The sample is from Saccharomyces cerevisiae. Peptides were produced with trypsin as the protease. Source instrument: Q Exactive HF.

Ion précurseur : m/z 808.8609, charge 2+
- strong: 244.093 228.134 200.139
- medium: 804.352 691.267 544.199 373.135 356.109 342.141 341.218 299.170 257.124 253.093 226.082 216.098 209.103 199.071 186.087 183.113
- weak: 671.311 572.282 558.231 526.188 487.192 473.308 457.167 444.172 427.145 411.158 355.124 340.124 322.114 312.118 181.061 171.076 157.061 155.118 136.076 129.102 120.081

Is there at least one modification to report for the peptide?
Nope.

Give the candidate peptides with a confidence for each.
- NEEAAANILFSDHAD, 0.99

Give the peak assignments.
342.141 y3; 457.167 y4; 544.199 y5; 691.267 y6; 804.352 y7; 244.093 b2; 373.135 b3; 444.172 b4; 526.188 y5-H2O; 226.082 b2-H2O; 355.124 b3-H2O; 356.109 b3-NH3; 427.145 b4-NH3; 216.098 a2; 186.087 AN internal; 200.139 NI-CO internal; 209.103 HA internal; 228.134 NI internal; 253.093 DH internal; 257.124 AAN internal; 299.170 ANI internal; 322.114 SDH-H2O internal; 340.124 SDH internal; 341.218 NIL internal; 487.192 FSDH internal; 120.081 immonium F